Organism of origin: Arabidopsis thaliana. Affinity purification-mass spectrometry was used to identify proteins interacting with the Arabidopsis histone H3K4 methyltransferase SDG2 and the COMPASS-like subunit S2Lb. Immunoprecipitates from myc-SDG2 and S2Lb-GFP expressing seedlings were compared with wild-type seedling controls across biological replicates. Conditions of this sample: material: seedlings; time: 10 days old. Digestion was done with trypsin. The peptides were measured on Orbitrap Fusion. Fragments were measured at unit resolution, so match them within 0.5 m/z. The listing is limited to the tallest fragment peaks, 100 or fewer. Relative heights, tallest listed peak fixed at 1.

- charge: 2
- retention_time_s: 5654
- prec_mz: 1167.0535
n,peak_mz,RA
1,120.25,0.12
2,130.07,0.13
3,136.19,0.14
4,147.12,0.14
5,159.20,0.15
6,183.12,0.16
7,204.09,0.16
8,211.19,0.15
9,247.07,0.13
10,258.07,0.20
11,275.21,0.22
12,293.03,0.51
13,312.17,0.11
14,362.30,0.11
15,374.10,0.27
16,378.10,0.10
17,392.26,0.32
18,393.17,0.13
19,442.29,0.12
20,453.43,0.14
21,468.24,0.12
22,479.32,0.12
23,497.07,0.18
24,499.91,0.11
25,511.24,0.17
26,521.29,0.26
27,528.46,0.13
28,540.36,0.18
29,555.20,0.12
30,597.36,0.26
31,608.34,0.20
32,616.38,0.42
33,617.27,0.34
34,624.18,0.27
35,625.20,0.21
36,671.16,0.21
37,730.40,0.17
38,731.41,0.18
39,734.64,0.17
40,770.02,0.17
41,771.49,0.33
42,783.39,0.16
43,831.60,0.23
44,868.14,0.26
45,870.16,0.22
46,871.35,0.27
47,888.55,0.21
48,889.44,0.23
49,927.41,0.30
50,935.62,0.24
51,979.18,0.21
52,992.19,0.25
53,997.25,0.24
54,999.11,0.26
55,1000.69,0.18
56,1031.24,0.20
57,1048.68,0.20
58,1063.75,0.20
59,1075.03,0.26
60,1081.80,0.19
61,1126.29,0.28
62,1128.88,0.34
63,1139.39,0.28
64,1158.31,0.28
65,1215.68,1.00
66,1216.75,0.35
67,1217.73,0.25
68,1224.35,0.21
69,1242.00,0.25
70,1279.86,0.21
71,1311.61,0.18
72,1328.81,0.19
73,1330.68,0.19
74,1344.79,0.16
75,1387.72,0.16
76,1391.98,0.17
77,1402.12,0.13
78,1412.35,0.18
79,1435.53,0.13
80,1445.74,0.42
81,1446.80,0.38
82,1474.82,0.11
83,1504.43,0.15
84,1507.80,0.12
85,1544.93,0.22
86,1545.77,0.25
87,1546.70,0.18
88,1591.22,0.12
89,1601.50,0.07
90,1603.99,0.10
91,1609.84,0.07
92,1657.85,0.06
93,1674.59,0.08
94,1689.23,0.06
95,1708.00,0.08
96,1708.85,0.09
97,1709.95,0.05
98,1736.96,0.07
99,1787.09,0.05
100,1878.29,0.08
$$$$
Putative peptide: EYVFSYVDDPSSLTNPLMQK
Est. probability: 99%
Modified residues: none
Share of listed intensity explained: 34%
Bonds covered: 12 of 19
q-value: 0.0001
Order not shown by the fragments: E1-Y2, F4-S5, P10-L13, P16-M18
Assignments: 147.12 y1, 275.21 y2, 616.38 y5, 730.40 y6, 831.60 y7, 1215.68 y11, 1330.68 y12, 1445.74 y13, 1544.93 y14, 1708.00 y15, 293.03 b2, 392.26 b3, 888.55 b7, 521.29 b4-H2O, 608.34 b5-H2O, 771.49 b6-H2O, 511.24 a4, 1158.31 precursor-H2O^2+, 120.25 imm. F, 136.19 imm. Y, 1216.75 y11 isotope, 1446.80 y13 isotope, 1545.77 y14 isotope, 1708.85 y15 isotope